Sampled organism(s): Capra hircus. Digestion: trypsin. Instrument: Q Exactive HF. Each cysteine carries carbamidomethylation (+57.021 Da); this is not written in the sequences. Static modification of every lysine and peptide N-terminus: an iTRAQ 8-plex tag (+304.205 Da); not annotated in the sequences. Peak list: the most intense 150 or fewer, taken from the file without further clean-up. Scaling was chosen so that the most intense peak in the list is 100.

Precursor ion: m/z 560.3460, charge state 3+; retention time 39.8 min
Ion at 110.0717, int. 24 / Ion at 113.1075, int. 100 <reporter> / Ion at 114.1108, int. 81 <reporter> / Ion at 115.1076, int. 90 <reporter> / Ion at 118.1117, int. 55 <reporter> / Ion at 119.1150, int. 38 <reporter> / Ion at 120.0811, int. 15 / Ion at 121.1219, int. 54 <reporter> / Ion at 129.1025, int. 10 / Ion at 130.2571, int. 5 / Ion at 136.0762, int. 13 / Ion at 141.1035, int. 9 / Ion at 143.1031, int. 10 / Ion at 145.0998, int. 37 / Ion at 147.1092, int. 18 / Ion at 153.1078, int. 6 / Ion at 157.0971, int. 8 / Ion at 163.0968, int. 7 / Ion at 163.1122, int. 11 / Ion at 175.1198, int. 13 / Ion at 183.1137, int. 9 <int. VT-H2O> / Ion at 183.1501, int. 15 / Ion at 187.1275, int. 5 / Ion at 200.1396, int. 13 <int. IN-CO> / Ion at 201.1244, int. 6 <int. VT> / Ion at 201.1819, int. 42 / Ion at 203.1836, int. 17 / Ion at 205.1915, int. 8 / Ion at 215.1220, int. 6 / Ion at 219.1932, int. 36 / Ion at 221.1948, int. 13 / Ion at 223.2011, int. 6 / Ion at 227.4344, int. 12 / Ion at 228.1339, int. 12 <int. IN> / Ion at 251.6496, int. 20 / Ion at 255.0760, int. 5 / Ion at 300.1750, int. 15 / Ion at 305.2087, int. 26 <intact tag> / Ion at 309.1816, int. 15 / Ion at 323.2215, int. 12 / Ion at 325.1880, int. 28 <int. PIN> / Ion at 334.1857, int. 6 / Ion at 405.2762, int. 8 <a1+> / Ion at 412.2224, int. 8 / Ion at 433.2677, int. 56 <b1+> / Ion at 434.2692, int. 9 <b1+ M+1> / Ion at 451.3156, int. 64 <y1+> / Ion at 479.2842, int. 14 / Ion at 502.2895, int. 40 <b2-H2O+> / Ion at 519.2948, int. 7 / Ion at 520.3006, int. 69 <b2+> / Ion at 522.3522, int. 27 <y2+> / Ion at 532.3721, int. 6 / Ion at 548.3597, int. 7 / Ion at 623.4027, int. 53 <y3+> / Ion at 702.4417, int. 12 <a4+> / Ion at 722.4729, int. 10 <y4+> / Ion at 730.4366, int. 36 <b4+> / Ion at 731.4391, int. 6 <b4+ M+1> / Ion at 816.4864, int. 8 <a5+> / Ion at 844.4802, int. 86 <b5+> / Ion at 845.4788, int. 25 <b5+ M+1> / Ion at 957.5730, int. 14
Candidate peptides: {"QSPINIVTAK": "high, 99%"}
Elemental formula: C61[13C]14H131N19[15N]2O21; Precursor mass error: -4.6 ppm; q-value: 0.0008; Neutral mass: 1678.016 Da; Order not fixed by the main ion series: P3-I4